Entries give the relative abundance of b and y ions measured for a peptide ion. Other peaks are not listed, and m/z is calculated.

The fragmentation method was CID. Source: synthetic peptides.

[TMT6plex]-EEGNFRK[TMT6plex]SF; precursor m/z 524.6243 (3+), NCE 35
253.118 ... 13.0 (y2)
359.213 ... 30.4 (b1)
383.742 ... 8.7 (y4^2)
457.276 ... 26.1 (y5^2)
481.748 ... 26.1 (b6^2)
488.255 ... 69.6 (b2)
514.298 ... 26.1 (y6^2)
542.809 ... 100.0 (y7^2)
545.277 ... 13.0 (b3)
607.330 ... 43.5 (y8^2)
610.376 ... 52.2 (y3)
659.320 ... 56.5 (b4)
660.377 ... 21.7 (b7^2)
806.388 ... 8.7 (b5)

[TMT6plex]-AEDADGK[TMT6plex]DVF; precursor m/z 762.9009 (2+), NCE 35
301.207 ... 5.0 (b1)
430.250 ... 8.0 (b2)
545.277 ... 44.0 (b3)
573.314 ... 7.0 (b7^2)
616.314 ... 4.0 (b4)
630.827 ... 100.0 (b8^2)
680.361 ... 35.0 (b9^2)
731.341 ... 74.0 (b5)
737.440 ... 1.0 (y4)
788.362 ... 2.0 (b6)
794.461 ... 57.0 (y5)
909.488 ... 4.0 (y6)
980.525 ... 36.0 (y7)
1095.552 ... 7.0 (y8)
1224.595 ... 3.0 (y9)

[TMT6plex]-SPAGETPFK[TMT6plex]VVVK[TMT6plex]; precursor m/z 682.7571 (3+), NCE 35
287.710 ... 1.0 (y3^2)
317.202 ... 18.0 (b1)
376.276 ... 18.0 (y1)
475.344 ... 19.0 (y2)
485.292 ... 3.0 (b3)
515.873 ... 6.0 (y5^2)
542.314 ... 3.0 (b4)
574.413 ... 19.0 (y3)
589.407 ... 2.0 (y6^2)
637.934 ... 24.0 (y7^2)
671.356 ... 10.0 (b5)
687.395 ... 17.0 (b9^2)
688.458 ... 17.0 (y8^2)
736.929 ... 29.0 (b10^2)
752.979 ... 1.0 (y9^2)
772.404 ... 15.0 (b6)
781.490 ... 11.0 (y10^2)
786.464 ... 32.0 (b11^2)
817.008 ... 6.0 (y11^2)
835.998 ... 19.0 (b12^2)
865.534 ... 100.0 (y12^2)
1016.525 ... 3.0 (b8)
1030.739 ... 2.0 (y5)
1177.807 ... 1.0 (y6)
1274.860 ... 4.0 (y7)

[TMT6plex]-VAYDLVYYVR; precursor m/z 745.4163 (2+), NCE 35
274.187 ... 1.0 (y2)
329.239 ... 19.0 (b1)
400.276 ... 15.0 (b2)
437.251 ... 4.0 (y3)
563.339 ... 9.0 (b3)
581.301 ... 2.0 (y9^2)
600.314 ... 9.0 (y4)
678.366 ... 100.0 (b4)
699.382 ... 6.0 (y5)
791.450 ... 22.0 (b5)
812.466 ... 99.0 (y6)
890.518 ... 43.0 (b6)
927.493 ... 15.0 (y7)
1053.582 ... 28.0 (b7)
1090.557 ... 22.0 (y8)
1161.594 ... 55.0 (y9)
1216.645 ... 13.0 (b8)
1315.714 ... 13.0 (b9)

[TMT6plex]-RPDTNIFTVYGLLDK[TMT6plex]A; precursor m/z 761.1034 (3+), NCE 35
299.679 ... 10.1 (b3^2)
386.271 ... 2.2 (b1)
407.224 ... 5.6 (b5^2)
447.313 ... 37.1 (y2)
463.766 ... 5.6 (b6^2)
504.800 ... 5.6 (y7^2)
537.301 ... 9.0 (b7^2)
562.340 ... 51.7 (y3)
587.825 ... 40.5 (b8^2)
598.351 ... 5.6 (b3)
637.359 ... 67.4 (b9^2)
675.424 ... 53.9 (y4)
678.392 ... 3.4 (y10^2)
699.399 ... 3.4 (b4)
718.890 ... 94.3 (b10^2)
734.934 ... 6.7 (y11^2)
747.401 ... 34.8 (b11^2)
788.508 ... 18.0 (y5)
791.956 ... 2.2 (y12^2)
803.943 ... 100.0 (b12^2)
813.442 ... 2.2 (b5)
845.529 ... 56.2 (y6)
860.485 ... 89.9 (b13^2)
899.993 ... 1.1 (y14^2)
917.999 ... 51.7 (b14^2)
926.526 ... 6.7 (b6)
948.519 ... 1.1 (y15^2)
1008.593 ... 29.2 (y7)
1073.594 ... 4.5 (b7)
1107.661 ... 5.6 (y8)
1174.642 ... 3.4 (b8)
1208.709 ... 4.5 (y9)
1273.710 ... 6.7 (b9)
1355.777 ... 1.1 (y10)
1436.774 ... 1.1 (b10)
1493.795 ... 1.1 (b11)

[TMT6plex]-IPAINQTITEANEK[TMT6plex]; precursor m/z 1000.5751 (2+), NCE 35
343.254 ... 36.0 (b1)
376.276 ... 13.0 (y1)
440.307 ... 3.0 (b2)
505.318 ... 7.0 (y2)
511.344 ... 9.0 (b3)
619.361 ... 15.0 (y3)
624.428 ... 10.0 (b4)
690.398 ... 30.0 (y4)
738.471 ... 11.0 (b5)
819.441 ... 17.0 (y5)
829.452 ... 46.0 (y13^2)
866.530 ... 9.0 (b6)
920.489 ... 47.0 (y6)
967.577 ... 11.0 (b7)
1033.573 ... 19.0 (y7)
1080.661 ... 11.0 (b8)
1134.620 ... 23.0 (y8)
1181.709 ... 5.0 (b9)
1262.679 ... 10.0 (y9)
1310.752 ... 10.0 (b10)
1376.722 ... 29.0 (y10)
1381.789 ... 6.0 (b11)
1489.806 ... 7.0 (y11)
1495.832 ... 3.0 (b12)
1560.843 ... 3.0 (y12)
1624.874 ... 6.0 (b13)
1657.896 ... 100.0 (y13)

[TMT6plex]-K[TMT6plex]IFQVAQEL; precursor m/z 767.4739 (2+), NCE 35
389.203 ... 1.0 (y3)
488.323 ... 25.0 (b4^2)
537.857 ... 32.0 (b5^2)
559.309 ... 3.0 (y5)
573.376 ... 22.0 (b6^2)
587.428 ... 5.0 (b1)
637.405 ... 79.0 (b7^2)
687.367 ... 6.0 (y6)
700.512 ... 5.0 (b2)
701.927 ... 100.0 (b8^2)
847.581 ... 5.0 (b3)
947.520 ... 1.0 (y8)
975.639 ... 9.0 (b4)
1074.708 ... 11.0 (b5)
1145.745 ... 12.0 (b6)
1273.803 ... 2.0 (b7)

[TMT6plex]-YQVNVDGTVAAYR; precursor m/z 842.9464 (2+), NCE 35
338.182 ... 1.0 (y2)
393.234 ... 13.0 (b1)
409.219 ... 2.0 (y3)
480.257 ... 4.0 (y4)
521.292 ... 20.0 (b2)
579.325 ... 3.0 (y5)
620.361 ... 14.0 (b3)
734.403 ... 14.0 (b4)
737.394 ... 100.0 (y7)
833.472 ... 14.0 (b5)
852.421 ... 9.0 (y8)
948.499 ... 81.0 (b6)
951.489 ... 7.0 (y9)
1005.520 ... 2.0 (b7)
1065.532 ... 20.0 (y10)
1106.568 ... 5.0 (b8)
1164.601 ... 14.0 (y11)
1205.636 ... 5.0 (b9)
1276.673 ... 7.0 (b10)
1292.659 ... 14.0 (y12)
1347.711 ... 6.0 (b11)
1510.774 ... 6.0 (b12)

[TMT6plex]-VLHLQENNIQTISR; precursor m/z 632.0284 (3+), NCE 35
262.151 ... 12.0 (y2)
290.194 ... 33.0 (b3^2)
329.239 ... 6.0 (b1)
346.736 ... 15.0 (b4^2)
375.235 ... 8.0 (y3)
410.766 ... 74.0 (b5^2)
442.323 ... 26.0 (b2)
473.259 ... 3.0 (y8^2)
475.287 ... 47.0 (b6^2)
476.283 ... 33.0 (y4)
532.309 ... 34.0 (b7^2)
579.382 ... 93.0 (b3)
589.330 ... 100.0 (b8^2)
601.810 ... 13.0 (y10^2)
604.341 ... 69.0 (y5)
645.872 ... 48.0 (b9^2)
658.352 ... 12.0 (y11^2)
692.466 ... 41.0 (b4)
709.901 ... 28.0 (b10^2)
717.425 ... 26.0 (y6)
726.881 ... 2.0 (y12^2)
760.425 ... 11.0 (b11^2)
783.423 ... 4.0 (y13^2)
816.967 ... 4.0 (b12^2)
820.524 ... 7.0 (b5)
831.468 ... 24.0 (y7)
860.483 ... 9.0 (b13^2)
945.511 ... 33.0 (y8)
949.567 ... 3.0 (b6)
1063.610 ... 1.0 (b7)
1074.554 ... 38.0 (y9)
1202.612 ... 10.0 (y10)
1290.737 ... 1.0 (b9)
1315.696 ... 1.0 (y11)

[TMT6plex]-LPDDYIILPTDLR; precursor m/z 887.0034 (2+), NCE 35
288.203 ... 39.0 (y2)
343.254 ... 30.0 (b1)
555.334 ... 31.0 (b3)
601.330 ... 14.0 (y5)
670.361 ... 65.0 (b4)
714.414 ... 14.0 (y6)
715.880 ... 1.0 (y12^2)
827.499 ... 13.0 (y7)
833.424 ... 12.0 (b5)
940.583 ... 7.0 (y8)
946.508 ... 20.0 (b6)
1059.592 ... 31.0 (b7)
1103.646 ... 79.0 (y9)
1172.676 ... 46.0 (b8)
1218.673 ... 43.0 (y10)
1333.700 ... 3.0 (y11)
1370.777 ... 1.0 (b10)
1430.753 ... 100.0 (y12)
1485.804 ... 57.0 (b11)
1598.888 ... 3.0 (b12)

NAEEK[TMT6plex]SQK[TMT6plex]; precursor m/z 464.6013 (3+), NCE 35
186.087 ... 21.0 (b2)
252.671 ... 2.0 (y2^2)
296.187 ... 5.0 (y3^2)
315.130 ... 13.0 (b3)
376.276 ... 86.0 (y1)
401.219 ... 63.0 (b5^2)
444.173 ... 21.0 (b4)
444.735 ... 26.0 (b6^2)
474.816 ... 51.0 (y4^2)
504.334 ... 24.0 (y2)
508.764 ... 42.0 (b7^2)
539.337 ... 88.0 (y5^2)
591.366 ... 60.0 (y3)
603.858 ... 100.0 (y6^2)
639.377 ... 2.0 (y7^2)